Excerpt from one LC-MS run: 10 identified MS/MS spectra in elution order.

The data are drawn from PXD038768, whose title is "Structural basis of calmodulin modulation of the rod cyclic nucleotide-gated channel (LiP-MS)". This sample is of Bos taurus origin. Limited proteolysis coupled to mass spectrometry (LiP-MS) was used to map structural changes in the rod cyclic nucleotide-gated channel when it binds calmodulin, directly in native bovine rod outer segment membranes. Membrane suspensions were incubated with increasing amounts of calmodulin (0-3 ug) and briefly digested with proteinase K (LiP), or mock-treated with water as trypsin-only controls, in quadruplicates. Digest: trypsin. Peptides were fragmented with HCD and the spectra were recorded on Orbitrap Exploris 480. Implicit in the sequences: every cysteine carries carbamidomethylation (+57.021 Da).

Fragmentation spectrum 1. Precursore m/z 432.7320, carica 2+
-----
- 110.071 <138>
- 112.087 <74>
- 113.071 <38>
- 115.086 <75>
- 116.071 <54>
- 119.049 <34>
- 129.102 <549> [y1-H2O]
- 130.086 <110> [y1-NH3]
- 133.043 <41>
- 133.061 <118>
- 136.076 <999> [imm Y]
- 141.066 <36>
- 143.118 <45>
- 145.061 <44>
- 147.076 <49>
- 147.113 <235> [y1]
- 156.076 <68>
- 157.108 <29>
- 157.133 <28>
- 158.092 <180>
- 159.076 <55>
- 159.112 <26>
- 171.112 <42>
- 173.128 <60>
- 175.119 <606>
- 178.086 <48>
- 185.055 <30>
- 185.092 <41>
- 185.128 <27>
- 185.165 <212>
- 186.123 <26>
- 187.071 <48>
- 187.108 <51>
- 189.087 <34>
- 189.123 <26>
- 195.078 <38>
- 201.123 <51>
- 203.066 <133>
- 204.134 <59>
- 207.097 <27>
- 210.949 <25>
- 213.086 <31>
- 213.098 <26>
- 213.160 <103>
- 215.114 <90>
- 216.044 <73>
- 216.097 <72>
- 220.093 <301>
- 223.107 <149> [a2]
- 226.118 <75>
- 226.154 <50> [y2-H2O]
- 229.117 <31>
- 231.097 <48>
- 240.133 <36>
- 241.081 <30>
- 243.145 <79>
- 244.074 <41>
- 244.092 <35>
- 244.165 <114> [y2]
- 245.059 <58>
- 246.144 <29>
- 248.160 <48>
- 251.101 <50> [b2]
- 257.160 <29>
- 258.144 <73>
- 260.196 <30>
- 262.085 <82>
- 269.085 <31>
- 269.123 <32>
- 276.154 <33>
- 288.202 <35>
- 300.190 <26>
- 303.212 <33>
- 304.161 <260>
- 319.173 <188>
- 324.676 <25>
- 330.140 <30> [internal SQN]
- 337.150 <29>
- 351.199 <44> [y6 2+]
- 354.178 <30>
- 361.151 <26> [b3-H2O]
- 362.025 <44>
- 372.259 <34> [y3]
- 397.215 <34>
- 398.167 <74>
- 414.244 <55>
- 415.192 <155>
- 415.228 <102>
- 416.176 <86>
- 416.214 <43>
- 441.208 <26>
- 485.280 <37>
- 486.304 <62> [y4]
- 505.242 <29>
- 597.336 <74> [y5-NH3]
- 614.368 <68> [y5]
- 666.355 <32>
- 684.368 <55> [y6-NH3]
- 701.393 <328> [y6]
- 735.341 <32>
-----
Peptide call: YSQNKPK (99%)
Intensity explained: 35% | Bond coverage: 6 of 6

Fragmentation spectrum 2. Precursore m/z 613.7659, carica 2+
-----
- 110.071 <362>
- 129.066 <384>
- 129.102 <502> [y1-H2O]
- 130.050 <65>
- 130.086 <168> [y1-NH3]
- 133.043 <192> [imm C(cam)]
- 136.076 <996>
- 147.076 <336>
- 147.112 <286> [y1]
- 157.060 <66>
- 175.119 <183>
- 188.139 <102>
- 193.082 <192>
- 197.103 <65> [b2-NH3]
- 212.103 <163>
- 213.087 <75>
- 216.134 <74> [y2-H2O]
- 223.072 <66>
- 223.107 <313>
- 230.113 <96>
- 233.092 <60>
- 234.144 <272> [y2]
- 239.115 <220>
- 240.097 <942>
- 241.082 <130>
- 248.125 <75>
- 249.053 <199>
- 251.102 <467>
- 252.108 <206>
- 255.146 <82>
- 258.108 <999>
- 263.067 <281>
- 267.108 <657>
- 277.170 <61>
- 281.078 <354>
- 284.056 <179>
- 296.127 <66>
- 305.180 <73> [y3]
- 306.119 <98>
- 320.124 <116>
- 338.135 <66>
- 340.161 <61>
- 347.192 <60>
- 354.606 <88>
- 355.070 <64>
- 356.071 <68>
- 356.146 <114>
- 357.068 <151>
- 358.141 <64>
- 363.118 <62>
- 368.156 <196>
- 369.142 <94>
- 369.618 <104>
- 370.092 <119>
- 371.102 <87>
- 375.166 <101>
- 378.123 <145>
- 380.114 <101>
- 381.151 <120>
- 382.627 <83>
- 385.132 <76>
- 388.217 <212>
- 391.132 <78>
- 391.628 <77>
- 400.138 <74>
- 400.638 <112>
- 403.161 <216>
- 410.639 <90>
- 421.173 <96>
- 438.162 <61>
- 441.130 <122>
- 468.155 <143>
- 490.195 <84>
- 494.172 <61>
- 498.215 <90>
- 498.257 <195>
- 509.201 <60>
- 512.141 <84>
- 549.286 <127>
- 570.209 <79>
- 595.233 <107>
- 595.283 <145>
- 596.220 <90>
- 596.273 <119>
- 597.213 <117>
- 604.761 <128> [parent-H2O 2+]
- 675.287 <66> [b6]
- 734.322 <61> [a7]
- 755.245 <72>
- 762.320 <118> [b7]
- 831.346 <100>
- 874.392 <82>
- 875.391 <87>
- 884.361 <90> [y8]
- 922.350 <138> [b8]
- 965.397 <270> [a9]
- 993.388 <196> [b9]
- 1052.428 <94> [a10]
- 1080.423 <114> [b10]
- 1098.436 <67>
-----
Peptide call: GREATCSCASK (90%)
Intensity explained: 18% | Bond coverage: 6 of 10

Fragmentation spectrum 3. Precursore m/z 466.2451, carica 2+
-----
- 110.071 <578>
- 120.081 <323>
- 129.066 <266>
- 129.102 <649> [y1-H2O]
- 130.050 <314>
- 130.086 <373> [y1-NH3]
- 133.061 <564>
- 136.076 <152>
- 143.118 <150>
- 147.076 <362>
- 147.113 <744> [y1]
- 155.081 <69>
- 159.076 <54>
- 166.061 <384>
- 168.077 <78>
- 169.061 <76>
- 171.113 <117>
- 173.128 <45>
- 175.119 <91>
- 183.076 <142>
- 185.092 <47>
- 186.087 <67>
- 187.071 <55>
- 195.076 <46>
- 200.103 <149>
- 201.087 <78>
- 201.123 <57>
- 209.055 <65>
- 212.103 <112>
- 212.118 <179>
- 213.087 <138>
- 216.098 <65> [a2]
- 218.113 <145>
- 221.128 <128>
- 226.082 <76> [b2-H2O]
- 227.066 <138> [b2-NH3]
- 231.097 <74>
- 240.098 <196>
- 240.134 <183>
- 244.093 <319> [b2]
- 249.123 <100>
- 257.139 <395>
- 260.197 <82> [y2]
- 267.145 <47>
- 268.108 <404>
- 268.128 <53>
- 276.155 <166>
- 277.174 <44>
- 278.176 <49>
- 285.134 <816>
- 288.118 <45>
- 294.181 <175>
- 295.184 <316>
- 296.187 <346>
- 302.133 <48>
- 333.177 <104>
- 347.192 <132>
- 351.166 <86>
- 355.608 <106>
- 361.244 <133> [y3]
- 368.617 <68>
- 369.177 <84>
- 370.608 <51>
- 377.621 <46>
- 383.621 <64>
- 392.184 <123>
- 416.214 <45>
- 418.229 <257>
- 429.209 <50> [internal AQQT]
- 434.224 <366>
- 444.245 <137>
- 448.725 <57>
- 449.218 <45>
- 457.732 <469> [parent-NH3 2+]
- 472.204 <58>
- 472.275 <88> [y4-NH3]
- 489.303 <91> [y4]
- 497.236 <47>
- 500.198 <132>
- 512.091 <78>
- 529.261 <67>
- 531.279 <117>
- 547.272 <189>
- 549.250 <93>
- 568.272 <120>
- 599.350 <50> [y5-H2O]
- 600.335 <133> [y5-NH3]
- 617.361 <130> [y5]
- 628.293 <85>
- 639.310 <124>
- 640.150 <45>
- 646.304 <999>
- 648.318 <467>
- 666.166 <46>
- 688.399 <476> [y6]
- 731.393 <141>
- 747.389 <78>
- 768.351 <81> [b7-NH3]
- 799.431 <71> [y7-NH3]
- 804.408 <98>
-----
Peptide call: DQAQQTLK (99%)
Intensity explained: 24% | Bond coverage: 6 of 7
Probably co-isolated: QGVTEAAEK/2 at m/z 466.74, with b2 186.09, y2 276.16, y3 347.19, y4 418.23, y5 547.27, y6 648.32, y7 747.39, y8 804.41

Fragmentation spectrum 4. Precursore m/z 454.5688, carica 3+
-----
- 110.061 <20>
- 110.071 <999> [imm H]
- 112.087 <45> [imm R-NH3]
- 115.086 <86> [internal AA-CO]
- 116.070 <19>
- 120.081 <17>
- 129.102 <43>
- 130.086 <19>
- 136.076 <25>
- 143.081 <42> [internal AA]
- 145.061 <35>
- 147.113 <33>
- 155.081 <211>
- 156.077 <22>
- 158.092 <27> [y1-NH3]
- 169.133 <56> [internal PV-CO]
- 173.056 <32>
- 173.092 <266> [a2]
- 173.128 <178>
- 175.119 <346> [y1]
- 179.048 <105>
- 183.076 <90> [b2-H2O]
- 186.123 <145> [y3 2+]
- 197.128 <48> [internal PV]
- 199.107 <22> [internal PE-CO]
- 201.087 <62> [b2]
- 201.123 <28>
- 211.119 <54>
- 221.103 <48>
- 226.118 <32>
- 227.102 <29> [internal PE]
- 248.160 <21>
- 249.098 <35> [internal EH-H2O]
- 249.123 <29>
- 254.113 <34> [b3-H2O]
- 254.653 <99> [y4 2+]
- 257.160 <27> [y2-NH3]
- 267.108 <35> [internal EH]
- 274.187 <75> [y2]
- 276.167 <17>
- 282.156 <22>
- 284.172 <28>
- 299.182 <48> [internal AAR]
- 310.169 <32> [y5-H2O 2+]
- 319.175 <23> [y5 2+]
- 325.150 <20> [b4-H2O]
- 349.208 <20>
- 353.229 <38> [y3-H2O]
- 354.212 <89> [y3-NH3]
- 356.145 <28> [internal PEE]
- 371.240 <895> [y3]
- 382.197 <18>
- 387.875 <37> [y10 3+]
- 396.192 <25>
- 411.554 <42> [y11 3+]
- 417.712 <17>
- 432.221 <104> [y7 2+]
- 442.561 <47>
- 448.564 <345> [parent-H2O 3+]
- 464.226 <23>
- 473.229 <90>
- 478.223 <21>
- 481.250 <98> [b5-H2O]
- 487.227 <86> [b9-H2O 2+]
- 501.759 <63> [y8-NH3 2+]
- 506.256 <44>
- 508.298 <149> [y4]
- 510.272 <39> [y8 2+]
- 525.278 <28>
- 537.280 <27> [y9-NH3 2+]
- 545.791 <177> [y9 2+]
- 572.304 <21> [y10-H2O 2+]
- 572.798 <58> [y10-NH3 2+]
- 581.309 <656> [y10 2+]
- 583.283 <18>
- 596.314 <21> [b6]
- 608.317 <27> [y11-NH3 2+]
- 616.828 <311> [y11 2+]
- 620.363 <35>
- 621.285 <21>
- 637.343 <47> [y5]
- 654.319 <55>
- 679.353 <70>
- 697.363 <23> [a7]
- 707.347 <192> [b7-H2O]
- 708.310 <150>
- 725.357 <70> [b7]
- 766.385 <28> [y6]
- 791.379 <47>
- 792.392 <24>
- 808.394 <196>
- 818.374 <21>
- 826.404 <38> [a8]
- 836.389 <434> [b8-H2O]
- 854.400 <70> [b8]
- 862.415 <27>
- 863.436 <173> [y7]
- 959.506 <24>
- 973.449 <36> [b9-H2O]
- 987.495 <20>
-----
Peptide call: EAAARPEEHPVR (99%)
Intensity explained: 77% | Bond coverage: 11 of 11

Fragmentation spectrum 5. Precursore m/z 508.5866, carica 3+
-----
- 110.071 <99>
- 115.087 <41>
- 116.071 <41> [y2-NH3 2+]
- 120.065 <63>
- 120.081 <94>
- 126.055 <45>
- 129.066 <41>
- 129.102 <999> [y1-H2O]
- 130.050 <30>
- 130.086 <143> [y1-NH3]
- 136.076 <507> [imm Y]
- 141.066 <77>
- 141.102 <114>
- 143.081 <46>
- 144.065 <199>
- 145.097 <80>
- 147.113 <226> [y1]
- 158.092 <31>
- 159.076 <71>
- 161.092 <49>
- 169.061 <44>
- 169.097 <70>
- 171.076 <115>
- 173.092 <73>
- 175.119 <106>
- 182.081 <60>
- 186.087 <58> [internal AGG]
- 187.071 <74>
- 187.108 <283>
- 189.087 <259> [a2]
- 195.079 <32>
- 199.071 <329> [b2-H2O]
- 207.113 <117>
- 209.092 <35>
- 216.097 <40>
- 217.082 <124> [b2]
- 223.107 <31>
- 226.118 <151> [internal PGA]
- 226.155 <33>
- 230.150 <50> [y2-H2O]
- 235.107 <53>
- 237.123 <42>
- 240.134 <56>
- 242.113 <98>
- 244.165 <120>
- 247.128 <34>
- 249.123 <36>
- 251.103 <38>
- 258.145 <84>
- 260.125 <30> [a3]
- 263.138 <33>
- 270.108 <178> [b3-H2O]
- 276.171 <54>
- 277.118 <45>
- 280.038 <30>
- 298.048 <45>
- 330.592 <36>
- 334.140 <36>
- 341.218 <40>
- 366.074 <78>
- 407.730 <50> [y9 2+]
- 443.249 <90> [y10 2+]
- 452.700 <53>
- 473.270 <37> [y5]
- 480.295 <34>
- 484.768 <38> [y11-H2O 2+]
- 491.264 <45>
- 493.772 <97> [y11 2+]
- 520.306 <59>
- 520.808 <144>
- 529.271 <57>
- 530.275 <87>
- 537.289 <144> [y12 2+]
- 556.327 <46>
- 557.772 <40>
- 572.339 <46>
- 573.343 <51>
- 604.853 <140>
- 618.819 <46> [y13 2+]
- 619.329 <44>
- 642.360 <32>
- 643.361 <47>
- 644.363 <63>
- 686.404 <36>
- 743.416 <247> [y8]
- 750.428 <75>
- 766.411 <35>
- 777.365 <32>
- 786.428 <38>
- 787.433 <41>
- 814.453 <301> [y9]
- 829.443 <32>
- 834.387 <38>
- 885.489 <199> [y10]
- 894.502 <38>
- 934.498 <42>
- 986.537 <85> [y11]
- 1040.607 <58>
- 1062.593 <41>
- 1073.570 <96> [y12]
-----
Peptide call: DTAYSTAAGGRPGATK (99%)
Intensity explained: 49% | Bond coverage: 9 of 15

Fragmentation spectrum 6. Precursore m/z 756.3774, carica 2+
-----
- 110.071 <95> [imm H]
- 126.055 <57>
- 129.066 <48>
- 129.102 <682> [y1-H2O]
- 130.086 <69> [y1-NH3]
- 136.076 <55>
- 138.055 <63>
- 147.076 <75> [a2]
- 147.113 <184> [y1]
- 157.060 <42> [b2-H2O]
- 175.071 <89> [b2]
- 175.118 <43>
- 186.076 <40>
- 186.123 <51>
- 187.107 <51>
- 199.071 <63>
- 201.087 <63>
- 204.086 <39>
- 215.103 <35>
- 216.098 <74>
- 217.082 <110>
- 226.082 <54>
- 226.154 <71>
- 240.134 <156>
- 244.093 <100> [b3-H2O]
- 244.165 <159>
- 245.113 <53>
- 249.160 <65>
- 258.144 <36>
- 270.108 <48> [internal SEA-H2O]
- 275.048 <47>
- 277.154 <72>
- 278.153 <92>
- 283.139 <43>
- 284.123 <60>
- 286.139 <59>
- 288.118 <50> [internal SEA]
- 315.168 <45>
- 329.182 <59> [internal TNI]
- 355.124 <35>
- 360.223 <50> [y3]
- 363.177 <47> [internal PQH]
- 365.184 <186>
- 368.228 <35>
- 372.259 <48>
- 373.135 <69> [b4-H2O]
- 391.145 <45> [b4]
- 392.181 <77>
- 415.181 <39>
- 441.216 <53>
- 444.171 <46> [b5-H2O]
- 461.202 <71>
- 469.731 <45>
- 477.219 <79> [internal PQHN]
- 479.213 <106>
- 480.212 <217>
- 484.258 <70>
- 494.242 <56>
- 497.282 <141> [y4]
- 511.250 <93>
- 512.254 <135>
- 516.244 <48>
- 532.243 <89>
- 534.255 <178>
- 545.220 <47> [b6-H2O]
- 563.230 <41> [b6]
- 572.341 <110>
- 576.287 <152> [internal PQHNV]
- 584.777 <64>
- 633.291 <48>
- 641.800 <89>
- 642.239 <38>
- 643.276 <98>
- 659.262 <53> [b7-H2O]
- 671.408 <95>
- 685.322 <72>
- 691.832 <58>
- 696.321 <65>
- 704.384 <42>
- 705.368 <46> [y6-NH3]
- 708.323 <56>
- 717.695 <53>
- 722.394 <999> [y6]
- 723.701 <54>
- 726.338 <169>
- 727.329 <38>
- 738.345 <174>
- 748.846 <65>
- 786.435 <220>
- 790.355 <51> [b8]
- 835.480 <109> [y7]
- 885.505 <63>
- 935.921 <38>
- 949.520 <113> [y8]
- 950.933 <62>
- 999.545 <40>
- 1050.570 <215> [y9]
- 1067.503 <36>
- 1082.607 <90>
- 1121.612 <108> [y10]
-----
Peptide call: SSSEATNIPQHNVK (99%)
Intensity explained: 42% | Bond coverage: 9 of 13

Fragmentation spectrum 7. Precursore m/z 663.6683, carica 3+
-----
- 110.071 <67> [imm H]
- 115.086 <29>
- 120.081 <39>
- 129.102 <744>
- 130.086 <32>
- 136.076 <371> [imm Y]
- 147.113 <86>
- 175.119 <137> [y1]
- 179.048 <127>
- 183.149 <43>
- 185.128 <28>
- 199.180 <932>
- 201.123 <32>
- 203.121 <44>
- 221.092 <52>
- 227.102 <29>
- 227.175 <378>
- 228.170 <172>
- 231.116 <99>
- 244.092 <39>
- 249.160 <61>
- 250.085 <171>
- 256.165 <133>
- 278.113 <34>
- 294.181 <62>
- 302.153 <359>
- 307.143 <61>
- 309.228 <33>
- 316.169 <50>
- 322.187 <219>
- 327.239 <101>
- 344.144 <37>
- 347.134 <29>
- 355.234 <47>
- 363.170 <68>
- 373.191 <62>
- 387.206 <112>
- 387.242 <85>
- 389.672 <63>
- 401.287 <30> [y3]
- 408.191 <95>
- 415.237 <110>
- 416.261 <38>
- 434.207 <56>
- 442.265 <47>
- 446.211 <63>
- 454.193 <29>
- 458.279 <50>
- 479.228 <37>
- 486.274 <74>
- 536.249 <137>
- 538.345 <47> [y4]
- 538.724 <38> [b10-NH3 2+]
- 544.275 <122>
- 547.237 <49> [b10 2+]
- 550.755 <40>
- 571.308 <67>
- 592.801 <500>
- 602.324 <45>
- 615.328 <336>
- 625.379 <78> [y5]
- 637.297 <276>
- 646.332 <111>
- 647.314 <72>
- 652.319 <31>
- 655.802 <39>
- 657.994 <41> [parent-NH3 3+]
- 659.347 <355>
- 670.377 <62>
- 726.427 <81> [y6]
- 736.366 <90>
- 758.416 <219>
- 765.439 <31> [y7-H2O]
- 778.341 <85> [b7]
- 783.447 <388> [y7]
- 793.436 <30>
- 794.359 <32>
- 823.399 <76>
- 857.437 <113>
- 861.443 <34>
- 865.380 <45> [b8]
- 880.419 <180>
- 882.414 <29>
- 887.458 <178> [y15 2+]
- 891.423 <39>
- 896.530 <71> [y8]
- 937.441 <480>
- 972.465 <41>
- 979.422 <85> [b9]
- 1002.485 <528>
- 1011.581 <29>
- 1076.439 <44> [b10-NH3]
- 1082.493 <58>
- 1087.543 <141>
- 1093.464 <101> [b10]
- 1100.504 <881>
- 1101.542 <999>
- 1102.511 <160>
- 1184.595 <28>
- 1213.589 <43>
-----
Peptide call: AGSRYENSNNLGTSHLLR (90%)
Intensity explained: 14% | Bond coverage: 11 of 17
Probably co-isolated: IIYGGSVTGATCK/2 at m/z 663.84, with y1 147.11, b2 227.18, y2 307.14, y3 408.19, y4 479.23, y5 536.25, y6 637.30, y7 736.37, y8 823.40, y9 880.42, y10 937.44, y11 1100.50, y12 1213.59

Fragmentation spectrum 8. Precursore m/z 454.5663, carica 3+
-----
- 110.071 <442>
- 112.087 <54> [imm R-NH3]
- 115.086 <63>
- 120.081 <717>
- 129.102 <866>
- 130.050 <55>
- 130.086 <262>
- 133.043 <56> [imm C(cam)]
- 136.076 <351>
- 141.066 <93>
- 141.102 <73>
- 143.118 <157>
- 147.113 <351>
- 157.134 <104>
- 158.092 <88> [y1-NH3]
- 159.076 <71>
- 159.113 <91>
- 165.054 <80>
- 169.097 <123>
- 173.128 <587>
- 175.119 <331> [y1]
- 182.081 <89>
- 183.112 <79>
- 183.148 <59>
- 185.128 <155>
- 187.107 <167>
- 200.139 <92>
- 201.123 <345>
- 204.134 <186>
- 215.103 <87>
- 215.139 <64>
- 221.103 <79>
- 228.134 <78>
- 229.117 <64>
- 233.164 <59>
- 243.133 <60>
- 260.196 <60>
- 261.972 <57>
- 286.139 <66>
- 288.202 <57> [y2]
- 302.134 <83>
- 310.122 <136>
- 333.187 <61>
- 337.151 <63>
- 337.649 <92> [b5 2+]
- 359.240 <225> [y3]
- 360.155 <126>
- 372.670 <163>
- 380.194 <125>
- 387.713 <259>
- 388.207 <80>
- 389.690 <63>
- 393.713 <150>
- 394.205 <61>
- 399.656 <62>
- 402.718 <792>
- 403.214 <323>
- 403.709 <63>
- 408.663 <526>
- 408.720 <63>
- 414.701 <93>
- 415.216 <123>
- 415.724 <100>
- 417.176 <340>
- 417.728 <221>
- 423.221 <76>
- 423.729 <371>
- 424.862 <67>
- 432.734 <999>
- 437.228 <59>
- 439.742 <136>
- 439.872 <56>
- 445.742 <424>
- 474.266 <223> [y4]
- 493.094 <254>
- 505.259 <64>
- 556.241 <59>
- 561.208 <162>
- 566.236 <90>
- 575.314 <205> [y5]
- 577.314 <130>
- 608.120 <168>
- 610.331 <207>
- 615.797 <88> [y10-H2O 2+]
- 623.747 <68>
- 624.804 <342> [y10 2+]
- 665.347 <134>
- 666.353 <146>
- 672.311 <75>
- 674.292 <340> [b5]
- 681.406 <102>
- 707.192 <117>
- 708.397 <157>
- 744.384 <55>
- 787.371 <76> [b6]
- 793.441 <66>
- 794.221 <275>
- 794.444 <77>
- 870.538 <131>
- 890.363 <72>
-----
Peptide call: ICREDLTDAIR (90%)
Intensity explained: 13% | Bond coverage: 7 of 10

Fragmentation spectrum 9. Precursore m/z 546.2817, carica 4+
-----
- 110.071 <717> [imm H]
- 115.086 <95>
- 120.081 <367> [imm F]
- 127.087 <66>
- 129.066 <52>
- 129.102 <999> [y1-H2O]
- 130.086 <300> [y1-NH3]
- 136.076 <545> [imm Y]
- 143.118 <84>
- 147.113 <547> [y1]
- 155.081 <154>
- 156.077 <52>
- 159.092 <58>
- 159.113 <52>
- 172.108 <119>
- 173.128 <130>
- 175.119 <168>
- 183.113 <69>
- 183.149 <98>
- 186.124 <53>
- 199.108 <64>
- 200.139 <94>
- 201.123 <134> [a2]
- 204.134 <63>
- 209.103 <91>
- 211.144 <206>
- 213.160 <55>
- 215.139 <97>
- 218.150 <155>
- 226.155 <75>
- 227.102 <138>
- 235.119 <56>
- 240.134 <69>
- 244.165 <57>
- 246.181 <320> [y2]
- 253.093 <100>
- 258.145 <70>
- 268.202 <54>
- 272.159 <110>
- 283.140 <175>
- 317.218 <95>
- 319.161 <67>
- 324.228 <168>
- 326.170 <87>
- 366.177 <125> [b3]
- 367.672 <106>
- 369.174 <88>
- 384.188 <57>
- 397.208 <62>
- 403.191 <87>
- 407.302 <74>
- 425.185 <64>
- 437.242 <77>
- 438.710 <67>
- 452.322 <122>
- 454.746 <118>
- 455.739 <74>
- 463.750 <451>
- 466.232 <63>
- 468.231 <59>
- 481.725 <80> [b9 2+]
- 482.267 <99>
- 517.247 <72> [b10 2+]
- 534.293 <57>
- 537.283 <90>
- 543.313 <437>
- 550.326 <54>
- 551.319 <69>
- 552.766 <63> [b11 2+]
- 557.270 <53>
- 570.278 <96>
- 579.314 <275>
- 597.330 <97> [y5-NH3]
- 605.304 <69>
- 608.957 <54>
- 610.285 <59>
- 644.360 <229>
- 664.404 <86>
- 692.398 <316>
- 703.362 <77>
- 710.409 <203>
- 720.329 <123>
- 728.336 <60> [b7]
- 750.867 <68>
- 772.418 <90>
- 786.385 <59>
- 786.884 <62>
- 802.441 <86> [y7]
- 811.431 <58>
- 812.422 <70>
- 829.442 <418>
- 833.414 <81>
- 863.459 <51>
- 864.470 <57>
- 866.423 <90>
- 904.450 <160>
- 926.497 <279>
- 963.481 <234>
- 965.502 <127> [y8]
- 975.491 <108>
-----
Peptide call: IDHAGFSPHAAIYSTRPDVK (90%)
Intensity explained: 33% | Bond coverage: 9 of 19

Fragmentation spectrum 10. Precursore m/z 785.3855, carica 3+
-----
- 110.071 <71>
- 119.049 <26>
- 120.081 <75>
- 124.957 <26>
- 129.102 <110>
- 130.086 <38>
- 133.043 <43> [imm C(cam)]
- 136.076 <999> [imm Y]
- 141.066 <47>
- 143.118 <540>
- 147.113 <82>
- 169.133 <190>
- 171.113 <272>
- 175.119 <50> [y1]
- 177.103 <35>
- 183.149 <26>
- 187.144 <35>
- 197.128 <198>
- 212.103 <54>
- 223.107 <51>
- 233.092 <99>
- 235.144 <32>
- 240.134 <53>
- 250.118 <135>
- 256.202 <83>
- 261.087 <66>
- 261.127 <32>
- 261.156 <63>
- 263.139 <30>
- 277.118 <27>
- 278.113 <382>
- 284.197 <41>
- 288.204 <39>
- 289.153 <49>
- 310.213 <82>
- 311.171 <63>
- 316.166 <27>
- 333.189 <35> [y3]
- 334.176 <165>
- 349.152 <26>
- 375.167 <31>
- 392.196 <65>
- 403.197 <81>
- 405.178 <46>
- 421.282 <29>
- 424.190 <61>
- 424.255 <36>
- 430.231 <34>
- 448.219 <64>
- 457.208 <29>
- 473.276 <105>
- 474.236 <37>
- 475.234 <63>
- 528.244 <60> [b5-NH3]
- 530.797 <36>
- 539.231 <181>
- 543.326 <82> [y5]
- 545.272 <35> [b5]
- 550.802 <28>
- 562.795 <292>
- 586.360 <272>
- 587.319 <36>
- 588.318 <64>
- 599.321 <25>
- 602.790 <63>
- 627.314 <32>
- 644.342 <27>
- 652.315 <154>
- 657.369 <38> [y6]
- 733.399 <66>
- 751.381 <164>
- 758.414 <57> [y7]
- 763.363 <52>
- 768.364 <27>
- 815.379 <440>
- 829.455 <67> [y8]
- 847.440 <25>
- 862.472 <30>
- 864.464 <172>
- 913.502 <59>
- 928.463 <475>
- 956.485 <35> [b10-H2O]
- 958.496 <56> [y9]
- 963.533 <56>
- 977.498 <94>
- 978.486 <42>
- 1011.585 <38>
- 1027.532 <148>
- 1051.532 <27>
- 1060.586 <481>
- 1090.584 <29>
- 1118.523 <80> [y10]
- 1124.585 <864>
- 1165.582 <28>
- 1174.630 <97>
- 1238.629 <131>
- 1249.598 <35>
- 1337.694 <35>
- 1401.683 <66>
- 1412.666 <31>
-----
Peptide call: GPINYSLAGTYVCEATNPIGTR (90%)
Intensity explained: 15% | Bond coverage: 9 of 21